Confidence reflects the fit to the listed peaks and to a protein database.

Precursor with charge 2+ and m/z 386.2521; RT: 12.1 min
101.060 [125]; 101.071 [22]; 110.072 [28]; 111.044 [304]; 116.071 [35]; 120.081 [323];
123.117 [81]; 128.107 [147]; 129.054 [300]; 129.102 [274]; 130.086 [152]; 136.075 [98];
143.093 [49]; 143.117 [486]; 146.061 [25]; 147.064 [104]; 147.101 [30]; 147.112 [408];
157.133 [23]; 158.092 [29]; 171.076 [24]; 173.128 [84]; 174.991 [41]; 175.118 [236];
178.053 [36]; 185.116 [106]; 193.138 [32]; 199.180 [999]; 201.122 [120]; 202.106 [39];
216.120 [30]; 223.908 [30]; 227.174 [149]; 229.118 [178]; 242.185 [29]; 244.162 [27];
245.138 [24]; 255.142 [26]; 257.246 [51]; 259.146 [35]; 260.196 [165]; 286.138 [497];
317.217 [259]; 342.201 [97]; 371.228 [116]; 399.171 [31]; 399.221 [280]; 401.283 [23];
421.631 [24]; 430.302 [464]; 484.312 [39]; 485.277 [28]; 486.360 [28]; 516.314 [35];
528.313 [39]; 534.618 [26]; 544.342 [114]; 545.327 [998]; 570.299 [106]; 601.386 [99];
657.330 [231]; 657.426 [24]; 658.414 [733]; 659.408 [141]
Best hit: IIDLGIK, 0.75; else LIDLGLK, 0.25
Observed mass: 770.490 Da
Fragment ions, taking the likeliest candidate: y1-H2O at 129.102, y1-NH3 at 130.086, y1 at 147.112, a2 at 199.180, ID-CO internal at 201.122, b2 at 227.174, ID internal at 229.118, y2-H2O at 242.185, y2 at 260.196, DLG internal at 286.138, y3 at 317.217, b3 at 342.201, IDLG internal at 399.221, y4 at 430.302, y5 at 545.327, y6 at 658.414

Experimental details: The study's record names Dictyostelium discoideum and Salmonella enterica subsp. enterica serovar Typhimurium str. 14028S. Sample conditions: fraction: gel slice 3. The digestion used trypsin. Peptides were fragmented with HCD and the spectra were recorded on Q Exactive.